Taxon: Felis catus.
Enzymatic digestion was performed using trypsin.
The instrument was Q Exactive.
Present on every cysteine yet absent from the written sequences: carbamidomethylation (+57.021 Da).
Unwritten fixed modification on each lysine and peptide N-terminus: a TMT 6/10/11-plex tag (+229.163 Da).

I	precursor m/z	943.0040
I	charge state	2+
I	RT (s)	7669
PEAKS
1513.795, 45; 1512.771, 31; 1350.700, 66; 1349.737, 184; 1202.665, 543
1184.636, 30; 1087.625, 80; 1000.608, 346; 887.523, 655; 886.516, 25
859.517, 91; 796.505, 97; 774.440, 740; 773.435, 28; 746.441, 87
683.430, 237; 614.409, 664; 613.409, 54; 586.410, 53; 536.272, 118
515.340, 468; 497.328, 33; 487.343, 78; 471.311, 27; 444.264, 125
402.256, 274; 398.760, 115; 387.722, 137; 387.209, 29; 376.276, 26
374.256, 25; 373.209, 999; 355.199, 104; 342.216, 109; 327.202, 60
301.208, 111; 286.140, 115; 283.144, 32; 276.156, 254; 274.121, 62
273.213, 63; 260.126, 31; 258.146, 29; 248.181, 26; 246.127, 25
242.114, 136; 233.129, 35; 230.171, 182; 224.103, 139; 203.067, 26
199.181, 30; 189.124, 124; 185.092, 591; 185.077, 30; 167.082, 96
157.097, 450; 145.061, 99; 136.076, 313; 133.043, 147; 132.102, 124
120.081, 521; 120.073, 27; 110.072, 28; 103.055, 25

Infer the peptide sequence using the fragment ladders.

The precursor's neutral mass is 1883.993 Da, given m/z 943.0040 and charge 2+.

y ions read from the C-terminal end; the starting point is water plus a proton (19.018):
y1 132.102: +113.084 = L/I
y2 189.124: +57.022 = G
y3 276.156: +87.032 = S
y4 373.209: +97.053 = P
y5 536.272: +163.063 = Y
Last y ion to whole peptide (MH+): 1348.73 = a gap, not read here

Stepping through the b ions from the N-terminus, beginning from a proton (1.007):
b1 301.208: +300.201 = A with the terminal +229.16
b2 402.256: +101.048 = T
b3 515.340: +113.084 = L/I
b4 614.409: +99.069 = V
b5 774.440: +160.031 = C(+57.02)
b6 887.523: +113.083 = L/I
b7 1000.608: +113.085 = L/I
b9 1202.665: +202.057 = a gap consistent with D + S
b10 1349.737: +147.072 = F

Reading, N- to C-terminus: ATLVCLL<gap 202.057>FYPSGL (unresolved stretches are given as masses). L = Leu or Ile.

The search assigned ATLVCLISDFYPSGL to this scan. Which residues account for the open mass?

SD weighs 202.059, for the gap of 202.057.
Calculated mass 1883.991 Da; observed 1883.993 Da.

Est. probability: 0.99
Fragment matches:
* 373.209 = y4
* 774.440 = b5
* 614.409 = b4
* 887.523 = b6
* 185.092 = internal-PS
* 1202.665 = b9
* 120.081 = immonium F
* 515.340 = b3
* 157.097 = internal-PS-CO
* 1000.608 = b7
* 136.076 = immonium Y
* 402.256 = b2
* 276.156 = y3
* 1349.737 = b10
* 230.171 = tag ion
* 133.043 = immonium C(cam)
* 224.103 = internal-PSG-H2O
* 242.114 = internal-PSG
* 189.124 = y2
* 132.102 = y1
* 536.272 = y5
* 301.208 = b1
* 355.199 = y4-H2O
* 145.061 = internal-SG
* 167.082 = internal-PS-H2O
* 746.441 = a5
* 487.343 = a3
* 273.213 = a1
* 274.121 = internal-CL
* 586.410 = a4
* 497.328 = b3-H2O
* 258.146 = y3-H2O
* 387.209 = internal-CLI
* 203.067 = internal-SD
* 246.127 = internal-CL-CO